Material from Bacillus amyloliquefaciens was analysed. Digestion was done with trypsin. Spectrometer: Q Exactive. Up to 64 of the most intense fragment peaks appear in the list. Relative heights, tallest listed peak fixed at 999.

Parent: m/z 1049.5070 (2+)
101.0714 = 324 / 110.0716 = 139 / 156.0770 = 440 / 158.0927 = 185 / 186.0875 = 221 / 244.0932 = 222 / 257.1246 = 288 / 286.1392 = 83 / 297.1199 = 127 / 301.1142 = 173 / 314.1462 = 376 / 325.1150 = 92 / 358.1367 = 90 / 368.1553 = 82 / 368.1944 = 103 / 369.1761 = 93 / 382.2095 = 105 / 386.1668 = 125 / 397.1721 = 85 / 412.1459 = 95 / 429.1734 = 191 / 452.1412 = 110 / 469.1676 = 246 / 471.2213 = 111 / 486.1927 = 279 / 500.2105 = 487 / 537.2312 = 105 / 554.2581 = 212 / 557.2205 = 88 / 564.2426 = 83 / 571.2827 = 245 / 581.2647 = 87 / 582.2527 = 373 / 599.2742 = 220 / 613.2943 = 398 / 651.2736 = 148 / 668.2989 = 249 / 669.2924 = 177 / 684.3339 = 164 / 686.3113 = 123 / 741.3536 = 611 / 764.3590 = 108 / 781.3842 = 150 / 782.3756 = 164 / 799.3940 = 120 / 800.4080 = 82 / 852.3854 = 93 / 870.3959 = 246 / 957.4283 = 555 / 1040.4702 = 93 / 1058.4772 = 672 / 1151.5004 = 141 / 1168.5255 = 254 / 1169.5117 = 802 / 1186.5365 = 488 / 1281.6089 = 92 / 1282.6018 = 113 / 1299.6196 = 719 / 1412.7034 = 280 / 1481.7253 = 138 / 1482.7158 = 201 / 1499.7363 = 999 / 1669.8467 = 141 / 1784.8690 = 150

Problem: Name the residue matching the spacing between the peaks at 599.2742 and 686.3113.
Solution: With a residue mass of 87.0320, serine (S) matches the gap of 87.0371.

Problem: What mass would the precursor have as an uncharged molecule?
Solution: 2096.999 Da, calculated as (m/z − 1.00728) × 2.

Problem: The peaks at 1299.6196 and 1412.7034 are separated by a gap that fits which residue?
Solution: gap=113.0838; residue=leucine or isoleucine (L/I); residue mass=113.0841

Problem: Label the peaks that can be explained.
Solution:
156.0770  y1
257.1246  y2
386.1668  y3
500.2105  y4
613.2943  y5
684.3339  y6
741.3536  y7
870.3959  y8
957.4283  y9
1058.4772  y10
1186.5365  y11
1299.6196  y12
1412.7034  y13
1499.7363  y14
1669.8467  y16
1784.8690  y17
186.0875  b2
314.1462  b3
429.1734  b4
486.1927  b5
599.2742  b6
686.3113  b7
799.3940  b8
368.1553  y3-18
852.3854  y8-18
1040.4702  y10-18
1168.5255  y11-18
1169.5117  y11-17
1281.6089  y12-18
1282.6018  y12-17
1481.7253  y14-18
1482.7158  y14-17
297.1199  b3-17
412.1459  b4-17
469.1676  b5-17
581.2647  b6-18
582.2527  b6-17
668.2989  b7-18
781.3842  b8-18
782.3756  b8-17
158.0927  a2
571.2827  a6
244.0932  int(QD)
286.1392  int(DGI)
301.1142  int(QDG)
101.0714  imm. Q
110.0716  imm. H

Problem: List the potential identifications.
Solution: NAQDGISLIQTSEGALNETH (confidence 99%)

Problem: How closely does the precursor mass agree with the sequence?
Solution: The calculated m/z is 1049.5060, so the error is +1.0 ppm.

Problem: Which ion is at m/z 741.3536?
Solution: For m/z 741.3536, the assignment is y7: the last 7 residues (GALNETH), charge 1+.